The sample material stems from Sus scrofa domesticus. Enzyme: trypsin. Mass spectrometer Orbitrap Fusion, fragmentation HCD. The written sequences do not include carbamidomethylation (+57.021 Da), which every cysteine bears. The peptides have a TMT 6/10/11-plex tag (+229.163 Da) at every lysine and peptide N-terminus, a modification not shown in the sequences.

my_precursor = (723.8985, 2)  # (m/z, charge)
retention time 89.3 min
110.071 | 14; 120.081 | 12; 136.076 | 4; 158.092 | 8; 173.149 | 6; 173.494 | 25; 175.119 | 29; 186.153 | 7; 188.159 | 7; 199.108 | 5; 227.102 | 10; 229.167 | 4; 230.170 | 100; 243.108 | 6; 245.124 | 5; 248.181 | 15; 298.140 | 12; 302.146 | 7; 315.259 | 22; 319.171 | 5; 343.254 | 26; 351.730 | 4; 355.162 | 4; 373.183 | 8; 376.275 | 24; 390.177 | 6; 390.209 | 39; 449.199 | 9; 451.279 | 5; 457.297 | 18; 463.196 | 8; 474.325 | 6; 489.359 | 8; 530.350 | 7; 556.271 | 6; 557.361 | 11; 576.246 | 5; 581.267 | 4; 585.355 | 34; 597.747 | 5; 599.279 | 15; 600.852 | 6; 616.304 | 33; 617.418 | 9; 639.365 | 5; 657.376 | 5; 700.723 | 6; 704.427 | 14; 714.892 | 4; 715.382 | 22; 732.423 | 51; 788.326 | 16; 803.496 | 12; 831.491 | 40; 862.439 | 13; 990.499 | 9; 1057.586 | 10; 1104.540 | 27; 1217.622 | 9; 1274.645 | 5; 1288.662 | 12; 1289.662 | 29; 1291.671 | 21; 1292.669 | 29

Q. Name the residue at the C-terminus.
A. R, arginine.

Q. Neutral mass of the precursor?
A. A neutral mass of 1445.782 Da follows from (m/z − 1.00728) × 2.

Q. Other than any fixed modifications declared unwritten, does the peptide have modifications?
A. No modifications to list.

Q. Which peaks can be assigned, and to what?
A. 175.119 is y1 +R, 319.171 is y3 +GS, 390.209 is y4 +A, 616.304 is y6 +PE, 862.439 is y8 +FV, 990.499 is y9 +Q, 1104.540 is y10 +N, 343.254 is b1 +L, 457.297 is b2 +N, 585.355 is b3 +Q, 732.423 is b4 +F, 831.491 is b5 +V, 1057.586 is b7 +PE, 158.092 is y1-NH3, 245.124 is y2-NH3, 302.146 is y3-NH3, 373.183 is y4-NH3, 599.279 is y6-NH3, 315.259 is a1, 557.361 is a3, 704.427 is a4, 803.496 is a5, 714.892 is precursor-H2O^2+, 199.108 is int PE-CO, 227.102 is int PE, 243.108 is int NQ, 298.140 is int PEA, 355.162 is int PEAG, 390.177 is int NQF, 120.081 is immonium F, 230.170 is cleaved tag

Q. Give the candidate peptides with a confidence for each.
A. LNQFVPEAGSR [0.99]

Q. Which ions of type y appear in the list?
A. y1, y3, y4, y6, y8, y9 and y10.

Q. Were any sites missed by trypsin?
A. None present.

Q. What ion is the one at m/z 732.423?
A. The annotation at m/z 732.423 is b4, which stands for the first 4 residues (LNQF), charge 1+.